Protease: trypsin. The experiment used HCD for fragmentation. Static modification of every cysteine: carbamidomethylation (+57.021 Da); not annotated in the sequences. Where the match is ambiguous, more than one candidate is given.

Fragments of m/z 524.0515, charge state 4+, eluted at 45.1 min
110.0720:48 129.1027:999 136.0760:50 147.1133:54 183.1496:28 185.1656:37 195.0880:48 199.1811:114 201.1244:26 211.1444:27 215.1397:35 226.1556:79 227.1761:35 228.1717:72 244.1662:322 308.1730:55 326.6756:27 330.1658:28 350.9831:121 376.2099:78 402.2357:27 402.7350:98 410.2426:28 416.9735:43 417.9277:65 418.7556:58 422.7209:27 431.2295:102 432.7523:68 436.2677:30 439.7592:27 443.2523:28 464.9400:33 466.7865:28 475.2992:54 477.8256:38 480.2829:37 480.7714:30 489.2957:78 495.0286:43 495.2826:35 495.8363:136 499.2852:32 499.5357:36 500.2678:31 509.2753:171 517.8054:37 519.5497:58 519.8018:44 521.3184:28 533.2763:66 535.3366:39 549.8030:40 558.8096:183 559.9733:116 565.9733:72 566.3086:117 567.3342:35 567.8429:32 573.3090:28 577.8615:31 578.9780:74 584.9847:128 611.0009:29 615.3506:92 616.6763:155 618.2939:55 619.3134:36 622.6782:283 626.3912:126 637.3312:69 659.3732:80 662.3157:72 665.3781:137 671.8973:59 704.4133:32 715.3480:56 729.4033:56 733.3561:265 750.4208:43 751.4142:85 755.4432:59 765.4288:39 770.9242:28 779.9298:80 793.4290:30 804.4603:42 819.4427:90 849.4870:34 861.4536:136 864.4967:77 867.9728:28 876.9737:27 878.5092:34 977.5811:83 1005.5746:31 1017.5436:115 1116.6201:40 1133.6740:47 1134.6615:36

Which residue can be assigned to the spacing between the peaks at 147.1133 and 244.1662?
gap=97.0529; residue=proline (P); residue mass=97.0528

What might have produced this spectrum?
VKLGHTDILVGVKAEMGTPK - 99%

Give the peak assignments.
{"y1-18": 129.1027, "y2": 244.1662, "y18^3+": 622.6782, "y7": 733.3561, "y11^2+": 558.8096, "y10^2+": 509.2753, "y19^3+": 665.3781, "y8": 861.4536, "y17^3+": 584.9847, "y16^3+ M+1": 566.3086, "y10": 1017.5436, "internal IL-28": 199.1811, "y8^2+": 431.2295, "y12^2+": 615.3506, "b7": 751.4142, "b9": 977.5811, "y15^2+": 779.9298, "y2-18": 226.1556, "b9^2+": 489.2957, "b7^2+": 376.2099, "b8": 864.4967, "b2": 228.1717, "y6": 662.3157, "y16^3+": 565.9733, "b8^2+": 432.7523, "y5": 533.2763, "y13^2+": 671.8973, "precursor-18^4+": 519.5497, "y14^2+": 729.4033, "y7-18": 715.3480, "internal LGH": 308.1730, "y1": 147.1133, "imm. H": 110.0720, "internal GH": 195.0880, "b11": 1133.6740, "precursor-18^4+ M+1": 519.8018, "y11": 1116.6201, "y11-18^2+": 549.8030, "b5": 535.3366, "y19^4+ M+1": 499.5357, "internal IL": 227.1761, "b11^2+": 567.3342, "y19^4+": 499.2852, "y10-18^2+": 500.2678, "internal KLGH": 436.2677, "internal TDI": 330.1658, "y15-18^2+": 770.9242, "internal TDIL": 443.2523, "y17-18^2+": 867.9728, "y8-17^2+": 422.7209, "y4": 402.2357, "y17^2+": 876.9737, "b2-17": 211.1444}